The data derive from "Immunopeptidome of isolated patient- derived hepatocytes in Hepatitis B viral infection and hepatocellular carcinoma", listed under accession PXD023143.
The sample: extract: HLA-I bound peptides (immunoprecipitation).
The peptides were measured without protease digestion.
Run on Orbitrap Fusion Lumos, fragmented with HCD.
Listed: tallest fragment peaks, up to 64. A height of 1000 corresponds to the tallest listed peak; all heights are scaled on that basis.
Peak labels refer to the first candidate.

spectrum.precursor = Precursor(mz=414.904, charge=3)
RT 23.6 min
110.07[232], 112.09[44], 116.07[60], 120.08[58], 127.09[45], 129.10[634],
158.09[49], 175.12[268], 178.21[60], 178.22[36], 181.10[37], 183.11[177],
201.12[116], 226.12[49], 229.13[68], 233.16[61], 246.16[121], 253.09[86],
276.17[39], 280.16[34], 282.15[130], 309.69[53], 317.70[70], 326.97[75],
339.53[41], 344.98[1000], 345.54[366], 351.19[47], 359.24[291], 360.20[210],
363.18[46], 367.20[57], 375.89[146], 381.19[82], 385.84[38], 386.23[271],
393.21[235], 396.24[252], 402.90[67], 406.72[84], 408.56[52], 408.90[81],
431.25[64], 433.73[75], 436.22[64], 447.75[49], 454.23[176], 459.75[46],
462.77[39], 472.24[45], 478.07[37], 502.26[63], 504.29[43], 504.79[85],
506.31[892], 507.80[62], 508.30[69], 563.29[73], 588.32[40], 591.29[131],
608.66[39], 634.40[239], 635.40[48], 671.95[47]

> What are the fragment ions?
| m/z | ion |
|---|---|
| 175.12 | y1 +R |
| 246.16 | y2 +A |
| 359.24 | y3 +I |
| 506.31 | y4 +F |
| 634.40 | y5 +K |
| 317.70 | y5++ |
| 386.23 | y6++ +H |
| 507.80 | y8++ +KD |
| 472.24 | b4 |
| 158.09 | y1-NH3 |
| 229.13 | y2-NH3 |
| 454.23 | b4-H2O |
| 591.29 | b5-H2O |
| 360.20 | b6-H2O++ |
| 433.73 | b7-H2O++ |
| 201.12 | a2 |
| 408.90 | p-H2O+++ |
| 253.09 | int(DH) |
| 276.17 | int(KF) |
| 381.19 | int(KDH) |
| 110.07 | Imm-H |
| 112.09 | Imm-R-NH3 |
| 120.08 | Imm-F |
| 508.30 | y8++ M+1 |

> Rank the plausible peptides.
EVKDHKFIAR, probability 99%

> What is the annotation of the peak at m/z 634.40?
m/z 634.40 is due to y5, that is, the last 5 residues (KFIAR), charge 1+.

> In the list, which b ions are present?
b4.